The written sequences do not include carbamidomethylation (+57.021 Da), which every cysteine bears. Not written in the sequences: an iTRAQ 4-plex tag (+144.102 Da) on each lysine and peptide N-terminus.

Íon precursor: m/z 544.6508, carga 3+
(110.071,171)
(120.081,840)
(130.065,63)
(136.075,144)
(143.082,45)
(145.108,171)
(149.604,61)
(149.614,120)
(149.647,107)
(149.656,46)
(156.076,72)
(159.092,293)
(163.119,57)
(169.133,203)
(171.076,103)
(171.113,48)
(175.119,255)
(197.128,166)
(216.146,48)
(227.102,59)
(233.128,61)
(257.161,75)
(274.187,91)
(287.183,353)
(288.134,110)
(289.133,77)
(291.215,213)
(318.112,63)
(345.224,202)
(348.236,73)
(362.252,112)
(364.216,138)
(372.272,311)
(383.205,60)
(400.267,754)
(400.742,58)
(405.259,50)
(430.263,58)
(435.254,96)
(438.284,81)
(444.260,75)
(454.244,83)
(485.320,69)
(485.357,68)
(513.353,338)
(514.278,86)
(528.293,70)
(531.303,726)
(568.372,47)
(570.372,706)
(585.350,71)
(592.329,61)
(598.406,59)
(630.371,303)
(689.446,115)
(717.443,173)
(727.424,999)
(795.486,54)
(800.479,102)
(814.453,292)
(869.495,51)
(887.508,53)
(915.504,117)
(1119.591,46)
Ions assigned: [(175.119, "y1"), (274.187, "y2"), (345.224, "y3"), (531.303, "y4"), (630.371, "y5"), (727.424, "y6"), (364.216, "y6 2+"), (814.453, "y7"), (915.504, "y8"), (1119.591, "y10"), (216.146, "b1"), (287.183, "b2"), (400.267, "b3"), (513.353, "b4"), (570.372, "b5"), (717.443, "b6"), (257.161, "y2-NH3"), (514.278, "y4-NH3"), (800.479, "b7-H2O"), (887.508, "b8-H2O"), (372.272, "a3"), (485.357, "a4"), (689.446, "a6"), (169.133, "int PV-CO"), (171.113, "int LG"), (197.128, "int PV"), (383.205, "int PVW"), (454.244, "int PVWA"), (120.081, "Imm-F"), (159.092, "Imm-W"), (145.108, "tag ion")]
First choice: AAILGFTSPVWAVR 0.99
Elemental formula: C75[13C]3H122N19[15N]O18
Error: -0.7 ppm
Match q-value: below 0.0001
Protein: tRNA (32-2'-O)-methyltransferase regulator THADA (Thada, A8C756)
Observed mass: 1630.931 Da

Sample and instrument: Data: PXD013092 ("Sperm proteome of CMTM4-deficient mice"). The sample derives from Mus musculus. Sample conditions: material: sperm; itraq mix: Cmtm4 knockout and wild type. Protease: trypsin. Spectra were acquired on Q Exactive.